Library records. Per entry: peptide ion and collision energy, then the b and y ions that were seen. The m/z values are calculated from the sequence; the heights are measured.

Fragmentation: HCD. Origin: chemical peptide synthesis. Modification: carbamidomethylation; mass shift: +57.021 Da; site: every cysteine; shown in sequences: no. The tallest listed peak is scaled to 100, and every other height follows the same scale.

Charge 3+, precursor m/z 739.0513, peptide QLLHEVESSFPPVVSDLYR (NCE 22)
• m=1192.6361 h=1 (y10)
• m=1170.5790 h=16 (b10)
• m=1045.5676 h=23 (y9)
• m=1023.5106 h=6 (b9)
• m=987.5020 h=1 (y17(2+))
• m=948.5149 h=16 (y8)
• m=936.4785 h=2 (b8)
• m=851.4622 h=1 (y7)
• m=781.9143 h=1 (b14(2+))
• m=752.3937 h=3 (y6)
• m=732.3801 h=1 (b13(2+))
• m=682.8459 h=1 (b12(2+))
• m=653.3253 h=2 (y5)
• m=634.3195 h=2 (b11(2+))
• m=596.8217 h=3 (y10(2+))
• m=585.7931 h=2 (b10(2+))
• m=523.2875 h=100 (y9(2+))
• m=512.2589 h=3 (b9(2+))
• m=474.7611 h=1 (y8(2+))
• m=175.1190 h=1 (y1)

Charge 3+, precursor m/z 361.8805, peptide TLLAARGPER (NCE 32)
• m=780.4727 h=1 (b8)
• m=756.4111 h=1 (y7)
• m=685.3740 h=1 (y6)
• m=491.7932 h=17 (y9(2+))
• m=458.2358 h=16 (y4)
• m=435.2512 h=100 (y8(2+))
• m=401.2143 h=2 (y3)
• m=378.7092 h=28 (y7(2+))
• m=343.1906 h=5 (y6(2+))
• m=307.6721 h=1 (y5(2+))
• m=304.1616 h=1 (y2)
• m=215.1390 h=10 (b2)
• m=175.1190 h=29 (y1)

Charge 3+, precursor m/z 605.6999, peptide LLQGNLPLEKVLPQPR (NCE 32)
• m=1176.7100 h=32 (y10)
• m=966.5731 h=10 (y8)
• m=851.5042 h=14 (y15(2+))
• m=794.9621 h=71 (y14(2+))
• m=730.9328 h=100 (y13(2+))
• m=709.4355 h=25 (y6)
• m=702.4221 h=11 (y12(2+))
• m=645.4006 h=13 (y11(2+))
• m=610.3671 h=33 (y5)
• m=588.8586 h=84 (y10(2+))
• m=540.3322 h=5 (y9(2+))
• m=526.2984 h=5 (b5)
• m=497.2831 h=70 (y4)
• m=355.2340 h=10 (b3)
• m=272.1717 h=12 (y2)
• m=227.1754 h=62 (b2)
• m=175.1190 h=25 (y1)

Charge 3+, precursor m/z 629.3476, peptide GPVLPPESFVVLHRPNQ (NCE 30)
• m=1422.7488 h=2 (y12)
• m=1325.6960 h=1 (y11)
• m=1196.6534 h=1 (y10)
• m=1109.6215 h=1 (y9)
• m=962.5530 h=2 (y8)
• m=924.4825 h=2 (b9)
• m=870.4832 h=2 (b16(2+))
• m=866.4807 h=1 (y15(2+))
• m=863.4846 h=3 (y7)
• m=816.9465 h=7 (y14(2+))
• m=777.4141 h=1 (b8)
• m=764.4162 h=5 (y6)
• m=760.4044 h=100 (y13(2+))
• m=711.8781 h=12 (y12(2+))
• m=663.3517 h=1 (y11(2+))
• m=651.3322 h=6 (y5)
• m=598.8304 h=1 (y10(2+))
• m=555.3143 h=1 (y9(2+))
• m=514.2732 h=4 (y4)
• m=464.2867 h=1 (b5)
• m=432.2459 h=1 (y7(2+))
• m=382.7117 h=1 (y6(2+))
• m=367.2340 h=7 (b4)
• m=358.1721 h=3 (y3)
• m=326.1697 h=1 (y5(2+))
• m=261.1194 h=1 (y2)
• m=254.1499 h=30 (b3)
• m=155.0815 h=18 (b2)
• m=147.0764 h=3 (y1)

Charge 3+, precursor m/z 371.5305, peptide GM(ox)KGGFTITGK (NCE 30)
• m=780.4250 h=2 (y8)
• m=695.3181 h=6 (b7)
• m=594.2704 h=9 (b6)
• m=519.3137 h=15 (y5)
• m=454.7636 h=2 (y9(2+))
• m=447.2020 h=5 (b5)
• m=418.2660 h=28 (y4)
• m=348.1627 h=1 (b7(2+))
• m=305.1819 h=100 (y3)
• m=224.1047 h=1 (b5(2+))
• m=209.6366 h=3 (y4(2+))
• m=205.0641 h=4 (b2)
• m=204.1343 h=49 (y2)
• m=167.0832 h=1 (b3(2+))
• m=153.0946 h=1 (y3(2+))
• m=147.1128 h=32 (y1)

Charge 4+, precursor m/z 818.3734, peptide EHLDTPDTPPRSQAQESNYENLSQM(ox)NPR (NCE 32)
• m=1205.5308 h=20 (b21(2+))
• m=1148.5093 h=16 (b20(2+))
• m=1104.5103 h=16 (y9)
• m=1084.4929 h=11 (y18(2+))
• m=1083.9879 h=15 (b19(2+))
• m=1006.4476 h=10 (b9)
• m=1006.4423 h=10 (y17(2+))
• m=1002.4563 h=53 (b18(2+))
• m=975.4677 h=37 (y8)
• m=962.4263 h=6 (b25(3+))
• m=945.4348 h=20 (b17(2+))
• m=901.9188 h=32 (b16(2+))
• m=861.4247 h=21 (y7)
• m=841.7176 h=7 (b22(3+))
• m=837.3975 h=32 (b15(2+))
• m=773.3682 h=30 (b14(2+))
• m=748.3406 h=100 (y6)
• m=737.8497 h=9 (b13(2+))
• m=723.3310 h=18 (y18(3+))
• m=722.9944 h=18 (b19(3+))
• m=693.3203 h=21 (b6)
• m=661.3086 h=32 (y5)
• m=533.2501 h=27 (y4)
• m=503.7274 h=6 (b9(2+))
• m=492.2356 h=9 (b13(3+))
• m=431.2160 h=5 (y7(2+))
• m=386.2146 h=18 (y3)
• m=374.6740 h=10 (y6(2+))
• m=272.1717 h=36 (y2)
• m=267.1088 h=6 (b2)
• m=175.1190 h=16 (y1)

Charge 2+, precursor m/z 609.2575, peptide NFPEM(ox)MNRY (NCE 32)
• m=956.3964 h=100 (y7)
• m=859.3437 h=38 (y6)
• m=730.3011 h=34 (y5)
• m=583.2657 h=18 (y4)
• m=552.2361 h=6 (y8(2+))
• m=478.7019 h=92 (y7(2+))
• m=452.2252 h=10 (y3)
• m=430.1755 h=2 (y6(2+))
• m=365.6542 h=1 (y5(2+))
• m=359.1714 h=3 (b3)
• m=338.1823 h=3 (y2)
• m=262.1186 h=11 (b2)
• m=182.0812 h=7 (y1)

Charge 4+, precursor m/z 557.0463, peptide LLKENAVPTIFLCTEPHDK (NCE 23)
• m=1259.6089 h=2 (y10)
• m=1146.5248 h=4 (y9)
• m=999.4564 h=3 (y8)
• m=886.3723 h=6 (y7)
• m=768.4614 h=11 (b7)
• m=729.3583 h=100 (y12(2+))
• m=726.3417 h=3 (y6)
• m=704.6980 h=4 (y18(3+))
• m=680.8319 h=4 (y11(2+))
• m=670.4028 h=17 (b12(2+))
• m=669.3930 h=46 (b6)
• m=630.3081 h=4 (y10(2+))
• m=625.2940 h=1 (y5)
• m=598.3559 h=1 (b5)
• m=573.7661 h=2 (y9(2+))
• m=500.2318 h=1 (y8(2+))
• m=496.2514 h=9 (y4)
• m=486.5746 h=30 (y12(3+))
• m=443.6898 h=1 (y7(2+))
• m=399.1987 h=1 (y3)
• m=384.7343 h=8 (b7(2+))
• m=335.2001 h=7 (b6(2+))
• m=262.1397 h=1 (y2)
• m=227.1754 h=2 (b2)
• m=147.1128 h=1 (y1)

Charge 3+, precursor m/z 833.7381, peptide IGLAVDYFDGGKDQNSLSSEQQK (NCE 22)
• m=1108.5310 h=20 (b11)
• m=1072.9902 h=87 (y19(2+))
• m=1023.4560 h=100 (y18(2+))
• m=965.9425 h=32 (y17(2+))
• m=906.4527 h=13 (y8)
• m=884.4108 h=36 (y16(2+))
• m=810.8766 h=20 (y15(2+))
• m=753.3632 h=22 (y14(2+))
• m=732.3926 h=10 (b7)
• m=706.3366 h=30 (y6)
• m=619.3046 h=18 (y5)
• m=569.3293 h=8 (b6)
• m=532.2725 h=6 (y4)
• m=454.3024 h=20 (b5)
• m=403.2299 h=5 (y3)
• m=355.2340 h=38 (b4)
• m=284.1969 h=24 (b3)
• m=147.1128 h=13 (y1)

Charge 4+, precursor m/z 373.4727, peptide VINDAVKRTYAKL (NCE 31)
• m=1049.6466 h=2 (y9)
• m=978.6095 h=5 (y8)
• m=879.5411 h=9 (y7)
• m=751.4461 h=4 (y6)
• m=639.8619 h=100 (y11(2+))
• m=595.3450 h=2 (y5)
• m=582.8404 h=48 (y10(2+))
• m=525.3269 h=34 (y9(2+))
• m=494.2973 h=2 (y4)
• m=489.8084 h=12 (y8(2+))
• m=464.6050 h=8 (y12(3+))
• m=442.2296 h=2 (b4)
• m=440.2742 h=11 (y7(2+))
• m=426.9103 h=10 (y11(3+))
• m=388.8960 h=2 (y10(3+))
• m=376.2267 h=3 (y6(2+))
• m=350.5537 h=5 (y9(3+))
• m=331.2340 h=5 (y3)
• m=260.1969 h=20 (y2)
• m=213.1598 h=5 (b2)
• m=132.1019 h=14 (y1)

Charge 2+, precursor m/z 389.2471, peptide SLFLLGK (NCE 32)
• m=577.3708 h=71 (y5)
• m=574.3599 h=30 (b5)
• m=461.2758 h=97 (b4)
• m=430.3024 h=34 (y4)
• m=317.2183 h=85 (y3)
• m=204.1343 h=85 (y2)
• m=201.1234 h=33 (b2)
• m=147.1128 h=100 (y1)

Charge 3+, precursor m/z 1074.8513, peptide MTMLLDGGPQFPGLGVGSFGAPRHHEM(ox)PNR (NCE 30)
• m=1373.6670 h=15 (y26(2+))
• m=1317.6229 h=100 (y11)
• m=1317.1250 h=28 (y25(2+))
• m=1260.6014 h=61 (y10)
• m=1259.6115 h=34 (y24(2+))
• m=1231.1007 h=13 (y23(2+))
• m=1202.5900 h=29 (y22(2+))
• m=1090.0343 h=16 (y20(2+))
• m=1044.4852 h=7 (b10)
• m=1016.5001 h=75 (y19(2+))
• m=882.9210 h=15 (y16(2+))
• m=819.3739 h=5 (b8)
• m=804.8760 h=7 (y14(2+))
• m=705.3310 h=6 (b6)
• m=590.3041 h=6 (b5)
• m=477.2200 h=34 (b4)
• m=364.1359 h=44 (b3)
• m=233.0954 h=19 (b2)
• m=175.1190 h=11 (y1)

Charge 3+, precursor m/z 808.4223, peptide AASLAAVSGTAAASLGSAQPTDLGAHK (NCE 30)
• m=1381.7070 h=27 (y14)
• m=1294.6750 h=14 (y13)
• m=1181.5909 h=60 (y12)
• m=1124.5695 h=18 (y11)
• m=1037.5375 h=15 (y10)
• m=1005.5162 h=31 (y22(2+))
• m=969.9976 h=26 (y21(2+))
• m=838.4418 h=100 (y8)
• m=591.2991 h=8 (y12(2+))
• m=485.2718 h=25 (b6)
• m=414.2347 h=23 (b5)
• m=412.2303 h=21 (y4)
• m=371.1981 h=9 (y7(2+))
• m=343.1976 h=19 (b4)
• m=230.1135 h=11 (b3)
• m=147.1128 h=19 (y1)
• m=143.0815 h=31 (b2)